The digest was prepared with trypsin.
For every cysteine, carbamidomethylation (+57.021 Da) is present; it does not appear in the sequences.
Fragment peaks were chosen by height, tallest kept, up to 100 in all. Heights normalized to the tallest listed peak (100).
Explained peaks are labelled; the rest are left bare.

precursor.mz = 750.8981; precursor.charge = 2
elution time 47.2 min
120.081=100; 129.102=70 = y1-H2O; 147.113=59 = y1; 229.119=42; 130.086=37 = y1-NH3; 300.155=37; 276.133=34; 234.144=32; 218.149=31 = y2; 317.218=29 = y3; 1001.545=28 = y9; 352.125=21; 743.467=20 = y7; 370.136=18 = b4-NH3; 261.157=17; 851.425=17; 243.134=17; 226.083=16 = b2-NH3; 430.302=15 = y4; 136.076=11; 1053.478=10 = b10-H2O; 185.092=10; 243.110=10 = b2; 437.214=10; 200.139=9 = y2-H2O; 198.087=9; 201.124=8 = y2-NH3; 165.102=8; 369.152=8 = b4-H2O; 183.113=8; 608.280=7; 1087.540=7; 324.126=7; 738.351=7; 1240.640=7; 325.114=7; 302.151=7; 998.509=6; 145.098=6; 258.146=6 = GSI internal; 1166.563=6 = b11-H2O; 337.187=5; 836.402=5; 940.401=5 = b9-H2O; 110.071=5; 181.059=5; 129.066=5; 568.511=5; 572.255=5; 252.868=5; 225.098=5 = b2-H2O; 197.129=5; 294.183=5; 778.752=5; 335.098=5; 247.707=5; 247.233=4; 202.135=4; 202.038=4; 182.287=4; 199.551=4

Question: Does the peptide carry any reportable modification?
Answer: None.

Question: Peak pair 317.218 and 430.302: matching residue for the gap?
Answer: A gap of 113.084 fits leucine or isoleucine (L/I), residue mass 113.084.

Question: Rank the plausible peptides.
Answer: QNGSIEEAEIIVAK, probability 0.99

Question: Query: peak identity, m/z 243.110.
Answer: m/z 243.110 is labelled b2, which refers to the first 2 residues (QN), charge 1+.

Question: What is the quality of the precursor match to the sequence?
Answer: The theoretical value, m/z 750.8988, yields a relative error of -1.0 ppm.

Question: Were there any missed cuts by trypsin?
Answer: The peptide contains none.